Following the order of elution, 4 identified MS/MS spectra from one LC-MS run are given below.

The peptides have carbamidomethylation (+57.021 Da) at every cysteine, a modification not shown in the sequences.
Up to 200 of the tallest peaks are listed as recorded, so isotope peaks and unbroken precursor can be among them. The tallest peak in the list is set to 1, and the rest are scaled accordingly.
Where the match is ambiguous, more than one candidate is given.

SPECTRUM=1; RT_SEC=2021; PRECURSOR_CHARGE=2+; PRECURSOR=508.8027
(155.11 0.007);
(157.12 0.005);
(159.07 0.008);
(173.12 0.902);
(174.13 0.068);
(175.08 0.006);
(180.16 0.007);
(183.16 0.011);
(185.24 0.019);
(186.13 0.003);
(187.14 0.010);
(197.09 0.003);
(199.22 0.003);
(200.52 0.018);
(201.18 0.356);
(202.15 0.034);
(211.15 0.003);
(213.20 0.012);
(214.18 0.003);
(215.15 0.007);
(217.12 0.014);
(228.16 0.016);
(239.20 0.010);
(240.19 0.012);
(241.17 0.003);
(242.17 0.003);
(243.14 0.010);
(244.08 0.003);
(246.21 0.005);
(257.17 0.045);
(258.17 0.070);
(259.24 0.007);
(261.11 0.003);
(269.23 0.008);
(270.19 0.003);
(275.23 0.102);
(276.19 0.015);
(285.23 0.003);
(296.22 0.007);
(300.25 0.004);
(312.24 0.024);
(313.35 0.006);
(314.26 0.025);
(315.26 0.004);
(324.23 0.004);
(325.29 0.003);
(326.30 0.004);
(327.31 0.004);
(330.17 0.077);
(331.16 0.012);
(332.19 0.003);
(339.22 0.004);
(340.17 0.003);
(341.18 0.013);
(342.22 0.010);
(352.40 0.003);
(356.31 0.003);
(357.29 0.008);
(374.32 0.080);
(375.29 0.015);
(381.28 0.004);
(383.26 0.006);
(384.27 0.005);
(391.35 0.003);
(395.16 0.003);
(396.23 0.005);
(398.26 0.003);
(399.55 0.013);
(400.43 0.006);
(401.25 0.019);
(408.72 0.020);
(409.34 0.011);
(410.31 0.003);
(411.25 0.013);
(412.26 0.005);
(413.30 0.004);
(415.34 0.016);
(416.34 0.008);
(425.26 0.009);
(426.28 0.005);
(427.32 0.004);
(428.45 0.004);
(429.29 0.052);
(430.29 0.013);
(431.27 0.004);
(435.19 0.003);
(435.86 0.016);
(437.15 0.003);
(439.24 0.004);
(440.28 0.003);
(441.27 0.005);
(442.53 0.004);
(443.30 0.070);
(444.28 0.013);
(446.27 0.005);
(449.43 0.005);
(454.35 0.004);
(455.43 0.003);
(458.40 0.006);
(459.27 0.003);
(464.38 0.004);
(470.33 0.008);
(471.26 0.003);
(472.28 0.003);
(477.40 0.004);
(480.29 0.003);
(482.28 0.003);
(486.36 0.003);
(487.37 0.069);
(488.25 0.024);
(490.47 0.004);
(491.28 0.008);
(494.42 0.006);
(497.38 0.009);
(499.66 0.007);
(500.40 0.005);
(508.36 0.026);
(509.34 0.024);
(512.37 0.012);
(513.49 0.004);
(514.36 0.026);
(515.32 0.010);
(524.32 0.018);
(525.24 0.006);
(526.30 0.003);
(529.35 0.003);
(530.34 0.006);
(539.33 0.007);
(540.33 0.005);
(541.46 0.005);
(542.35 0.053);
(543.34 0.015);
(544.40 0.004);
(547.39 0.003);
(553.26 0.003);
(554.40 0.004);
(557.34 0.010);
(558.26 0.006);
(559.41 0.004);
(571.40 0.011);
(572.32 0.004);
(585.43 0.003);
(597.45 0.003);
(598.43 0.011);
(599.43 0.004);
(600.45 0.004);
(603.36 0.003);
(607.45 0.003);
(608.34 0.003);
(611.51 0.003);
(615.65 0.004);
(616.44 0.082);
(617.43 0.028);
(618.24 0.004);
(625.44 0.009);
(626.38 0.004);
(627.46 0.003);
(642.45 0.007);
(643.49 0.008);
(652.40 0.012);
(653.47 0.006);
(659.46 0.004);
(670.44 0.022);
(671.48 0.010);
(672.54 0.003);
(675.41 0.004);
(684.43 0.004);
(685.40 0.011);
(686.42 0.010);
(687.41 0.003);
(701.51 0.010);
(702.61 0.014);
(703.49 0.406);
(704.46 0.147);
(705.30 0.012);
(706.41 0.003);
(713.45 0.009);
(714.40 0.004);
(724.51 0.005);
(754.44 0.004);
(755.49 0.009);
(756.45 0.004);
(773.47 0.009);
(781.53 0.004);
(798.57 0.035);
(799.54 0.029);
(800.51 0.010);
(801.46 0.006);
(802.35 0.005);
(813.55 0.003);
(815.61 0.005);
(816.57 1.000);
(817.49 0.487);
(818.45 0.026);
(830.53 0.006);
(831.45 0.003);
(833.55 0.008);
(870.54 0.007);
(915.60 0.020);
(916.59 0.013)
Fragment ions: 275.23 = y(2) +QK, 374.32 = y(3) +V, 487.37 = y(4) +L, 616.44 = y(5) +E, 703.49 = y(6) +S, 816.57 = y(7) +L, 408.72 = y(7)^2, 201.18 = b(2) +TV, 314.26 = b(3) +L, 257.17 = y(2)-H2O, 258.17 = y(2)-NH3, 798.57 = y(7)-H2O, 173.12 = a(2), 375.29 = y(3) M+1, 488.25 = y(4) M+1, 617.43 = y(5) M+1, 704.46 = y(6) M+1, 817.49 = y(7) M+1
Sequences that fit:
1. TVLSELVQK 0.99

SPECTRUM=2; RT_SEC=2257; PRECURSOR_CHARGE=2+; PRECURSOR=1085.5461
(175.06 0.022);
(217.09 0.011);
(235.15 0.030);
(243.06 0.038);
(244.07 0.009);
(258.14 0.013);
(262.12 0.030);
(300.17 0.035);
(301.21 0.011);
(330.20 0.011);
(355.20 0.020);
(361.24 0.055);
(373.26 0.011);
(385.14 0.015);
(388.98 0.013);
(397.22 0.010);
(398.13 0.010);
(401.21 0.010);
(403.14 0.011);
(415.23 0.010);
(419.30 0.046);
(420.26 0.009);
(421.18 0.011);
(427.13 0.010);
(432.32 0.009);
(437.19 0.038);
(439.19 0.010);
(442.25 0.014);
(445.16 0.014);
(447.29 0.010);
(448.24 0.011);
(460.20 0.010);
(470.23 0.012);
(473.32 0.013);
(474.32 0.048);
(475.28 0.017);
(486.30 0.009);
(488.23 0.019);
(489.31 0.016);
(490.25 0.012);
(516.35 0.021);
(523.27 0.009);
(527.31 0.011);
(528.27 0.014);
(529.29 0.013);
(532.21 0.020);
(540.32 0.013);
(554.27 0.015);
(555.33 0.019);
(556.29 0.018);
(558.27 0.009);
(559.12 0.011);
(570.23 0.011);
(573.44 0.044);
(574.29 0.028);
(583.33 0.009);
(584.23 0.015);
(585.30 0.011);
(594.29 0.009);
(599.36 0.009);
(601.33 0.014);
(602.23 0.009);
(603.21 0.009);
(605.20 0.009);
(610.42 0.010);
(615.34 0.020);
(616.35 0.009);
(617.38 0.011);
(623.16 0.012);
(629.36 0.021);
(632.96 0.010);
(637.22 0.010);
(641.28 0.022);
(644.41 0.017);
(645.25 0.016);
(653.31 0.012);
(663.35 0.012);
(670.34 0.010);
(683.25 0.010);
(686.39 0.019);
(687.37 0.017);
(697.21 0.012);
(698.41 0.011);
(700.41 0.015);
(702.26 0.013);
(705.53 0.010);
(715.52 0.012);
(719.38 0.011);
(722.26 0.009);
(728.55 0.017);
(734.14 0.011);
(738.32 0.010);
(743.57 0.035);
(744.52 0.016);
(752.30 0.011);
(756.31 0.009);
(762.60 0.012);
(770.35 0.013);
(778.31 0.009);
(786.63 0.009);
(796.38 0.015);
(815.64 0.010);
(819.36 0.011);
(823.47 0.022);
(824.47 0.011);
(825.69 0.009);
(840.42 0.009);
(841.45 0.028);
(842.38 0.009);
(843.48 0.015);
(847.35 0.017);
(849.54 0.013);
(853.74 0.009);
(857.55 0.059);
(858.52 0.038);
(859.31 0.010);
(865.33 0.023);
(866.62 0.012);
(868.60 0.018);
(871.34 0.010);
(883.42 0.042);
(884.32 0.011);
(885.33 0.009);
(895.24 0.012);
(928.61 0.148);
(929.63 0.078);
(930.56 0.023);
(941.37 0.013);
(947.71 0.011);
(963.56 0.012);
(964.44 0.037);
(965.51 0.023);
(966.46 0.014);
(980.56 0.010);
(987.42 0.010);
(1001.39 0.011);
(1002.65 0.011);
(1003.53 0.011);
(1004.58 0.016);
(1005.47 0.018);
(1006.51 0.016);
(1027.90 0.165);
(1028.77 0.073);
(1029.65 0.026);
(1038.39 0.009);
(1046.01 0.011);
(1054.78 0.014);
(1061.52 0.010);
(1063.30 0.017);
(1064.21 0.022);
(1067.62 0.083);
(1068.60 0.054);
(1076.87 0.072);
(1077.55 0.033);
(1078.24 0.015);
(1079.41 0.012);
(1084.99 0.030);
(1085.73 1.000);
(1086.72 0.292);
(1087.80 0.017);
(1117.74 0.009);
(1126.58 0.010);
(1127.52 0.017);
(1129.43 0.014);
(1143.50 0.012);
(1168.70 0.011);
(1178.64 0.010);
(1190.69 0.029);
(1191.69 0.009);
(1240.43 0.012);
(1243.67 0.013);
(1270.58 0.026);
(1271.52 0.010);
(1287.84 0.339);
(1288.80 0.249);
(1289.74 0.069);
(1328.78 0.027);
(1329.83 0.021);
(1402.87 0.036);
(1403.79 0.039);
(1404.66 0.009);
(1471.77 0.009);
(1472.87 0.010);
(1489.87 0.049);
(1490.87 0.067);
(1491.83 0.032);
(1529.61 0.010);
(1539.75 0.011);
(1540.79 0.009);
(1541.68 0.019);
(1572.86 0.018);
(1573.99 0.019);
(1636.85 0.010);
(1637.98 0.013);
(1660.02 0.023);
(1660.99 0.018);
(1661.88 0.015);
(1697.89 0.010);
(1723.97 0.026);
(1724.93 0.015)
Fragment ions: 262.12 = y(2) +SR, 361.24 = y(3) +V, 474.32 = y(4) +I, 573.44 = y(5) +V, 743.57 = y(7) +GI, 857.55 = y(8) +N, 928.61 = y(9) +A, 1027.90 = y(10) +V, 1190.69 = y(11) +Y, 1287.84 = y(12) +P, 1402.87 = y(13) +D, 1489.87 = y(14) +S, 1636.85 = y(15) +M[Oxidation], 1723.97 = y(16) +S, 964.44 = y(18)^2 +GF, 243.06 = b(2) +LE, 300.17 = b(3) +G, 447.29 = b(4) +F, 883.42 = b(8), 1143.50 = b(10) +PY, 1472.87 = y(14)-NH3, 516.35 = b(5)-H2O, 663.35 = b(6)-H2O, 419.30 = a(4), 653.31 = a(6), 1076.87 = precursor-H2O^2, 475.28 = y(4) M+1, 744.52 = y(7) M+1, 858.52 = y(8) M+1, 884.32 = b(8) M+1, 929.63 = y(9) M+1, 1028.77 = y(10) M+1, 1191.69 = y(11) M+1, 1288.80 = y(12) M+1, 1403.79 = y(13) M+1, 1724.93 = y(16) M+1
Sequences that fit:
1. LEGFSM[Oxidation]SDPYVANGIVIVSR 0.99

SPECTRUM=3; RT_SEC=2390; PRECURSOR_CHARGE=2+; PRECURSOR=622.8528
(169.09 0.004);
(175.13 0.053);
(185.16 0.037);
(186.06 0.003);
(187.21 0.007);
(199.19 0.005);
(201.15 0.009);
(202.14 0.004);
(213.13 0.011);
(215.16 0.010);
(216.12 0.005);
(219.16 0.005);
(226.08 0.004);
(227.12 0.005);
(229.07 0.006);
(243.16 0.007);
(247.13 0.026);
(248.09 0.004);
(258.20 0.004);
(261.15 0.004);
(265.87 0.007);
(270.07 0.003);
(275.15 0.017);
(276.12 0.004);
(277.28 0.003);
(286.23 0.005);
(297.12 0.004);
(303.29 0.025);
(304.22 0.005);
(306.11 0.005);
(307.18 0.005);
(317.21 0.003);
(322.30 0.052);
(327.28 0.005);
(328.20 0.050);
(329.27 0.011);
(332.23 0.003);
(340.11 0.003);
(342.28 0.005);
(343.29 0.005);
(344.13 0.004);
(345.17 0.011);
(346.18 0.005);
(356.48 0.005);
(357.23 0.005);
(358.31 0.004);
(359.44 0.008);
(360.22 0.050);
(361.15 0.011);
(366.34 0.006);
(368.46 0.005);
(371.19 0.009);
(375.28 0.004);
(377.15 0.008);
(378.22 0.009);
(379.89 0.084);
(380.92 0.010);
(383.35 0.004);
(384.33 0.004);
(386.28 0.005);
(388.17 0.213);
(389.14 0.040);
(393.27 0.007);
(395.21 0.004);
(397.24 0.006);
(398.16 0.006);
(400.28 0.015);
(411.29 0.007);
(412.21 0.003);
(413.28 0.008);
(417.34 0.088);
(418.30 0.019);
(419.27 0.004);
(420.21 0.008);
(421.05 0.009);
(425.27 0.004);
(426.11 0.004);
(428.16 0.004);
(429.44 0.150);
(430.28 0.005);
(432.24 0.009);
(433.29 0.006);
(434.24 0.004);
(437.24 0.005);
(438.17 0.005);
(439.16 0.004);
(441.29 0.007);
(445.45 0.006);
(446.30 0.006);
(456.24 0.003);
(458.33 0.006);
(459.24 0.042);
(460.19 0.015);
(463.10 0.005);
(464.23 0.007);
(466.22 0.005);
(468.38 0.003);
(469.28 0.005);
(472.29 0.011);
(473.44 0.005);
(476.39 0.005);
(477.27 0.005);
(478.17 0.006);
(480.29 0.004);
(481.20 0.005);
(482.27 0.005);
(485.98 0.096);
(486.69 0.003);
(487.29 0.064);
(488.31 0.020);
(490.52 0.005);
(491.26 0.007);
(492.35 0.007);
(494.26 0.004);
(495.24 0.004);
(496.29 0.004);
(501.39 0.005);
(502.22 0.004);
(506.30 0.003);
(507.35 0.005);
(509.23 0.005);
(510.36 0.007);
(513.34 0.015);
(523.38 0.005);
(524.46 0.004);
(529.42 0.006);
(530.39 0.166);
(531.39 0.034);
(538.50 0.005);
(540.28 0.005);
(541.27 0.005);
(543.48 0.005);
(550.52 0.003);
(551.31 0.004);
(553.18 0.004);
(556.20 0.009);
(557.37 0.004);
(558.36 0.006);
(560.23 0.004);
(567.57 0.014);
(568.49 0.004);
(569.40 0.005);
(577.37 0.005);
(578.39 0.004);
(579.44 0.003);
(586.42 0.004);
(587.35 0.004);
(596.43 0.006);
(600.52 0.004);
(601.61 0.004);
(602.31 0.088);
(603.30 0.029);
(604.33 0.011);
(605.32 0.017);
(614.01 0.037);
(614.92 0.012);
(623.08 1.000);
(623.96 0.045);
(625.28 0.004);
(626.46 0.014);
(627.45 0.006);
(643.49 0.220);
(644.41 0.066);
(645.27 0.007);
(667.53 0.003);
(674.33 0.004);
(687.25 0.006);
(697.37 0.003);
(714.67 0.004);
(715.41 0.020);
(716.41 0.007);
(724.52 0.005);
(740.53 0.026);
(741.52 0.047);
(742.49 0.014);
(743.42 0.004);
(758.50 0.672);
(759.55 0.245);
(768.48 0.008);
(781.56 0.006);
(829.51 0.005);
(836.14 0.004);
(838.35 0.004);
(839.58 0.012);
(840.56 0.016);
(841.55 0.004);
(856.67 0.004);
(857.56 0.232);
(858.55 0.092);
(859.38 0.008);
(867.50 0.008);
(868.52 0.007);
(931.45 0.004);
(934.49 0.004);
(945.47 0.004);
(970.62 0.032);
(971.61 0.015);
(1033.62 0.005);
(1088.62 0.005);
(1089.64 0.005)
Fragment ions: 175.13 = y(1) +R, 303.29 = y(2) +K, 417.34 = y(3) +N, 530.39 = y(4) +L, 643.49 = y(5) +L, 322.30 = y(5)^2, 758.50 = y(6) +D, 379.89 = y(6)^2, 857.56 = y(7) +V, 429.44 = y(7)^2, 970.62 = y(8) +L, 485.98 = y(8)^2, 567.57 = y(9)^2 +Y, 275.15 = b(2) +[Gln->pyro-Glu]-QY, 388.17 = b(3) +L, 487.29 = b(4) +V, 602.31 = b(5) +D, 715.41 = b(6) +L, 400.28 = y(3)-NH3, 513.34 = y(4)-NH3, 626.46 = y(5)-NH3, 740.53 = y(6)-H2O, 741.52 = y(6)-NH3, 840.56 = y(7)-NH3, 247.13 = a(2), 360.22 = a(3), 459.24 = a(4), 614.01 = precursor-H2O^2, 389.14 = b(3) M+1, 418.30 = y(3) M+1, 488.31 = b(4) M+1, 531.39 = y(4) M+1, 603.30 = b(5) M+1, 627.45 = y(5)-NH3 M+1, 644.41 = y(5) M+1, 716.41 = b(6) M+1, 742.49 = y(6)-NH3 M+1, 759.55 = y(6) M+1, 841.55 = y(7)-NH3 M+1, 858.55 = y(7) M+1, 971.61 = y(8) M+1
Sequences that fit:
1. [Gln->pyro-Glu]-QYLVDLLNKR 0.99

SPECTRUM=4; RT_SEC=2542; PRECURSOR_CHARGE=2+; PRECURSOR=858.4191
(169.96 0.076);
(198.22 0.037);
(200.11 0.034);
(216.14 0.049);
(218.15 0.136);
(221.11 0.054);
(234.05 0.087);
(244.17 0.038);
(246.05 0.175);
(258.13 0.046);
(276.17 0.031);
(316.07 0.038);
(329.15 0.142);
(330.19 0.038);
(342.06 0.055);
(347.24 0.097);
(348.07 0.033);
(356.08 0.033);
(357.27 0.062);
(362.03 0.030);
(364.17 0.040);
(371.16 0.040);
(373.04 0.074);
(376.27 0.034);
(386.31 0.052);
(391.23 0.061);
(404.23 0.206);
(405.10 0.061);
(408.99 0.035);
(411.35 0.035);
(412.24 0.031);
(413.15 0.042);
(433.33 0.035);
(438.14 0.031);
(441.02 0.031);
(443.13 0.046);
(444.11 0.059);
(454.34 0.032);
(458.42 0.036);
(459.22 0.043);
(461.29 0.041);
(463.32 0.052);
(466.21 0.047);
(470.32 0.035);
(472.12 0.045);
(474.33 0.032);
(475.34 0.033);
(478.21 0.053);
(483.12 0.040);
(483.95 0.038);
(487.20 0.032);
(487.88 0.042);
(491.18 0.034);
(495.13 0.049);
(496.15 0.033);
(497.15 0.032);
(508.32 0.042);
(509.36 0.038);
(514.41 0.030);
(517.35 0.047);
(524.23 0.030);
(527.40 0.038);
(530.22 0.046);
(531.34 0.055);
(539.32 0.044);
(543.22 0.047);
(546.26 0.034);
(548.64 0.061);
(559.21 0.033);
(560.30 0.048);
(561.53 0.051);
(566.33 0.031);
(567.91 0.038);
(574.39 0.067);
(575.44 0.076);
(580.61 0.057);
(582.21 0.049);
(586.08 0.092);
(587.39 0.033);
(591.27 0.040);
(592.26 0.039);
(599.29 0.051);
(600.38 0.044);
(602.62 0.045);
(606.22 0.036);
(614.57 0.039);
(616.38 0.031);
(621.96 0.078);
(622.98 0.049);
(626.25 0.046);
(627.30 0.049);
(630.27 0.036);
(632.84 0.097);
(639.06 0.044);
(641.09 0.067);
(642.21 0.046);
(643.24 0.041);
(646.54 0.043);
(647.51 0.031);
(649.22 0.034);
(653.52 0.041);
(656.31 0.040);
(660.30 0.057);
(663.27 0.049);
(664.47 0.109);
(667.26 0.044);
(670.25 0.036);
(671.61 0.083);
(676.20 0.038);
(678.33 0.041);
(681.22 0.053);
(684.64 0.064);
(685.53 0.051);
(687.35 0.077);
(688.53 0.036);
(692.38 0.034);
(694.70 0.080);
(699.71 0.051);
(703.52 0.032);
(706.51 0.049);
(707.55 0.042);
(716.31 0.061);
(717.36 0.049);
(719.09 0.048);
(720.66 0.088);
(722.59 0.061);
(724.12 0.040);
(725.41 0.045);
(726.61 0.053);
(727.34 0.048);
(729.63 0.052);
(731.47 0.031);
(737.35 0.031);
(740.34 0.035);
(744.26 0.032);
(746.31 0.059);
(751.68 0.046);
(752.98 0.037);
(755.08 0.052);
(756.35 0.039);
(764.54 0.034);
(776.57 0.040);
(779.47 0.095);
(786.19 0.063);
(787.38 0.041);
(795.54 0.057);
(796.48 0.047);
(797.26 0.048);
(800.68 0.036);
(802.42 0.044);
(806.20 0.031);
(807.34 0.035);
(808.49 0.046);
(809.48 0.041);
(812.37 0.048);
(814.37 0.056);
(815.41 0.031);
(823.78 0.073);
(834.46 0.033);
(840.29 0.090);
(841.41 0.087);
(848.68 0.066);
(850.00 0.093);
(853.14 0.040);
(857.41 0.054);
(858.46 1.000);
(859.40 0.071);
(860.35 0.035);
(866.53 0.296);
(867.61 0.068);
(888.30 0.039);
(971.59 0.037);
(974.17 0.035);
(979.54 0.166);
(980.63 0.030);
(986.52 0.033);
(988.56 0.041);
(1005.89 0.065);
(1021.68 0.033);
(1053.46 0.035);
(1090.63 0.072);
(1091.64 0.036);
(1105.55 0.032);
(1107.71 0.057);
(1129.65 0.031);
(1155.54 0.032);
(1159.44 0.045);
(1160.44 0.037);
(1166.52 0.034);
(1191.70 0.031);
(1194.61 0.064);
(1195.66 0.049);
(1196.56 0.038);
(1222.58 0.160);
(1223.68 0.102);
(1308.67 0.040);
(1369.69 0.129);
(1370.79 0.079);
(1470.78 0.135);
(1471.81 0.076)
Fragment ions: 234.05 = y(2) +SK, 404.23 = y(4) +GL, 517.35 = y(5) +I, 664.47 = y(6) +F, 779.47 = y(7) +D, 866.53 = y(8) +S, 979.54 = y(9) +L, 1107.71 = y(10) +Q, 1222.58 = y(11) +D, 1369.69 = y(12) +F, 1470.78 = y(13) +T, 246.05 = b(2) +NM, 737.35 = b(6), 329.15 = b(3)-H2O, 591.27 = b(5)-H2O, 218.15 = a(2), 466.21 = a(4), 347.24 = y(3) or b(3), 405.10 = y(4) M+1, 867.61 = y(8) M+1, 980.63 = y(9) M+1, 1223.68 = y(11) M+1, 1370.79 = y(12) M+1, 1471.81 = y(13) M+1
Sequences that fit:
1. NMTFDQLSDFIGLSK 0.99

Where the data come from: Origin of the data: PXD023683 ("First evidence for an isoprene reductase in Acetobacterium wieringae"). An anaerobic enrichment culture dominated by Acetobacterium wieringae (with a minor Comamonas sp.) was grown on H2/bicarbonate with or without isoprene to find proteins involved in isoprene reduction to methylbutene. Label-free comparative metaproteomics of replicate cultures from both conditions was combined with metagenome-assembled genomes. Conditions of this sample: organism: enrichment culture (Acetobacterium wieringae and Comamonas sp.); material: cells; medium: H2/bicarbonate minimal medium; treatment: isoprene; time: 10 days. Proteolysis was carried out with trypsin. How were the spectra acquired? On Orbitrap Fusion Lumos, using HCD. Fragment m/z values are accurate only to about 0.5.